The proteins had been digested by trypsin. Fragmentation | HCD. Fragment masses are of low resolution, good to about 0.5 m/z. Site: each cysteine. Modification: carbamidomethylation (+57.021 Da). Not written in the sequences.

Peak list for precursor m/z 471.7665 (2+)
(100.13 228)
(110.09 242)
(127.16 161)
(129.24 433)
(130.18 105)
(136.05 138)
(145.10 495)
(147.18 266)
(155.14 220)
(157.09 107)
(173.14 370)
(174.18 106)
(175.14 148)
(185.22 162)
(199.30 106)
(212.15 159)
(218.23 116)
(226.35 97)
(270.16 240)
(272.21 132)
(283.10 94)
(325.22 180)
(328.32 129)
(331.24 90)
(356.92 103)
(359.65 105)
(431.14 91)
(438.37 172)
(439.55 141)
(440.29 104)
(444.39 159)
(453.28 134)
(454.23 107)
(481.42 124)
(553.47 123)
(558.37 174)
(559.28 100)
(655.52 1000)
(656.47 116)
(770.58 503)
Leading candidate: ATDPNLLAK (confident)
Modified residues: none | Matched intensity: 55% | Cleavages seen: 7 of 8 | From protein: Aminopeptidase (DR_2188, Q9RSD6) | Order taken from the database: A1-T2
Ions assigned: 147.18 (y1); 218.23 (y2); 331.24 (y3); 444.39 (y4); 558.37 (y5); 655.52 (y6); 328.32 (y6++); 770.58 (y7); 173.14 (b2); 129.24 (y1-H2O); 155.14 (b2-H2O); 270.16 (b3-H2O); 145.10 (a2); 656.47 (y6 M+1)